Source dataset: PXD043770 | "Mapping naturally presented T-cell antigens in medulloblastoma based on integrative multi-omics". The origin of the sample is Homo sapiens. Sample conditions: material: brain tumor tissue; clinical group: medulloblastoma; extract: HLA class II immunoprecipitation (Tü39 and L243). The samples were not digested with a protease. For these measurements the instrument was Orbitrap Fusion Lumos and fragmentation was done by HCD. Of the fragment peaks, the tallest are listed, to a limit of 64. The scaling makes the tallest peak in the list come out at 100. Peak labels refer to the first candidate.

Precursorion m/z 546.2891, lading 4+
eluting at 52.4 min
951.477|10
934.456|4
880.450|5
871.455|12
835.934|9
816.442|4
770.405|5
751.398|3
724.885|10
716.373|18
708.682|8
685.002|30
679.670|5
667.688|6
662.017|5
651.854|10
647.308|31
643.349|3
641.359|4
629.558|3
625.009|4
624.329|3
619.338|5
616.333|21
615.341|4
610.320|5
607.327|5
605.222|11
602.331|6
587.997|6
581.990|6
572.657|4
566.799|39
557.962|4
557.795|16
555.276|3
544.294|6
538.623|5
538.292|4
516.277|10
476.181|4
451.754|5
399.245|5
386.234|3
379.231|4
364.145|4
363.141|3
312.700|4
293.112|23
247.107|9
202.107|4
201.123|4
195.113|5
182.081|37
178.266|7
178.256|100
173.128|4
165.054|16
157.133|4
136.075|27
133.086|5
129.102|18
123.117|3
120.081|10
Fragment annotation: {"182.081": "y1+", "751.398": "y6+", "951.477": "y8+", "399.245": "b3+", "312.700": "b5++", "386.234": "b6++", "451.754": "b7++", "516.277": "b8++", "566.799": "b9++", "616.333": "b10++", "651.854": "b11++", "716.373": "b12++", "544.294": "b14+++", "581.990": "b15+++", "667.688": "b17+++", "293.112": "y2-H2O+", "934.456": "y8-NH3+", "557.795": "b9-H2O++", "607.327": "b10-H2O++", "173.128": "internal TV-CO", "201.123": "internal TV", "120.081": "Imm-F", "136.075": "Imm-Y"}
Peptide call: RKNPKFMETVAEKALQEY
Estimated confidence: near certain, 99%
Modifications: none; Monoisotopic mass: 2181.1252 Da; Share of listed intensity explained: 42%; Bonds covered: 12 of 17; Observed mass: 2181.127 Da